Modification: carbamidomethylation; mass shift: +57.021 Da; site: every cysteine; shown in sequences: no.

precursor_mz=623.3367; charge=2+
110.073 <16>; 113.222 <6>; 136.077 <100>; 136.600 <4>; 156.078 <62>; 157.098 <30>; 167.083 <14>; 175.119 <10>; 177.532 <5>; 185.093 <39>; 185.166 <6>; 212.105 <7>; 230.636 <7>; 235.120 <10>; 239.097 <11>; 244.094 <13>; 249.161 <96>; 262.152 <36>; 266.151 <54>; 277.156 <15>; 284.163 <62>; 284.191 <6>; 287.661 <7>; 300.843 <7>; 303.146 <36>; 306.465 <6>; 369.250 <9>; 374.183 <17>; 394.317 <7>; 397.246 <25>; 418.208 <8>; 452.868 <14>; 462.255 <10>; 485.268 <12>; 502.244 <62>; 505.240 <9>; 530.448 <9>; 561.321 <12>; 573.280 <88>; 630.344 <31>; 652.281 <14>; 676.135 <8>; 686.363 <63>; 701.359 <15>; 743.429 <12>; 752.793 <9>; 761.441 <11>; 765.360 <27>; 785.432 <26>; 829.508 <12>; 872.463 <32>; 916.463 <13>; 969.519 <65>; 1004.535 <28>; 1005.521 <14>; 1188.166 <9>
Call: YLPSVIAGAAFH
Match probability: 99%
Mods: none | Theoretical neutral mass: 1244.6554 Da | Cleavages seen: 9 of 11 | Protein match: Cyclin-A2 (CCNA2, P20248)
Fragment ions:
- 156.08: y1
- 303.15: y2
- 374.18: y3
- 502.24: y5
- 573.28: y6
- 686.36: y7
- 785.43: y8
- 872.46: y9
- 969.52: y10
- 485.27: y10++
- 277.16: b2
- 249.16: a2
- 157.10: int. PS-CO
- 167.08: int. PS-H2O
- 185.09: int. PS
- 266.15: int. PSV-H2O
- 284.16: int. PSV
- 397.25: int. LPSV
- 110.07: Imm-H
- 136.08: Imm-Y

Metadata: The sample under study is from Homo sapiens. Peptide fragmentation: HCD.